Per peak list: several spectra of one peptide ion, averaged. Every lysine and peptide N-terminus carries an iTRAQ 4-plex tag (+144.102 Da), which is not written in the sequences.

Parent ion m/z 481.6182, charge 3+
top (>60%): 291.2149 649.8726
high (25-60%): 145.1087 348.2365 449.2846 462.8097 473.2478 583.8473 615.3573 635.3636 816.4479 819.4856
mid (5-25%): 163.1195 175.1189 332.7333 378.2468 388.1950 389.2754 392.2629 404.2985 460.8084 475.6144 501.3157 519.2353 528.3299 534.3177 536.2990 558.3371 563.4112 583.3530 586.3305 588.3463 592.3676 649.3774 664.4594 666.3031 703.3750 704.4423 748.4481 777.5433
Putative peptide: DQMFLTKK
P(correct): 0.99
Modified residues: only the fixed ones | Monoisotopic mass: 1441.8328 Da | Matched intensity: 39%
Ions assigned: 291.2149 y_1 +K | 563.4112 y_2 +K | 664.4594 y_3 +T | 332.7333 y_3^2+ | 777.5433 y_4 +L | 389.2754 y_4^2+ | 462.8097 y_5^2+ +F | 528.3299 y_6^2+ +M | 388.1950 b_2 +DQ | 519.2353 b_3 +M | 666.3031 b_4 +F | 583.3530 y_7-H2O^2+ | 583.8473 y_7-NH3^2+ | 475.6144 p-H2O^3+ | 145.1087 whole tag

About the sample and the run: The material is from Plasmodium falciparum. Precursors were fragmented using HCD.